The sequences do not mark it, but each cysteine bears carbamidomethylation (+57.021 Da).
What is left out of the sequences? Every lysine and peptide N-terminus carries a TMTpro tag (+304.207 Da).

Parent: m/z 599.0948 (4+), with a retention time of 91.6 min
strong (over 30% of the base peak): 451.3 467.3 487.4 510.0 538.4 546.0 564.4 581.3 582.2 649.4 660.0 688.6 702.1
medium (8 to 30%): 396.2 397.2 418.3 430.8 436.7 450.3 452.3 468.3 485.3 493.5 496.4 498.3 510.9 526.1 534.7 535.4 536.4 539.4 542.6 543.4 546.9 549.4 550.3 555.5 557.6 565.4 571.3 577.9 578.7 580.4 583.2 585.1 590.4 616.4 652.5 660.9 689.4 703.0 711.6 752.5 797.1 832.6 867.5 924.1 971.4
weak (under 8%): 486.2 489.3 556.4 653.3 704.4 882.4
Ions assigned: 451.3 [y1] | 580.4 [y2] | 711.6 [y3] | 510.0 [y6++] | 538.4 [y7++] | 652.5 [y9++] | 702.1 [y10++] | 704.4 [b5] | 546.0 [b9++] | 660.0 [b11++] | 688.6 [b12++]
Peptide matches:
#1 SAAGLSSLVDLGPPLMEK (prob. 0.99)
Mass error: -1.3 ppm | Intensity explained: 31% | Source protein: Sickle tail protein homolog (KIAA1217, Q5T5P2) | Protein's organism: Homo sapiens | Neutral mass: 2392.350 Da

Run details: The sample under study is from Homo sapiens. Conditions of this sample: material: retina (macular punch inferior to fovea); mixed in multiplex: post-mortem interval 12 h and 18 h, 7 donors; fraction: high pH fraction 31% acetonitrile. For digestion, trypsin was used. The instrument was Orbitrap Eclipse, and the fragmentation method was CID. Fragment m/z values are accurate only to about 0.5.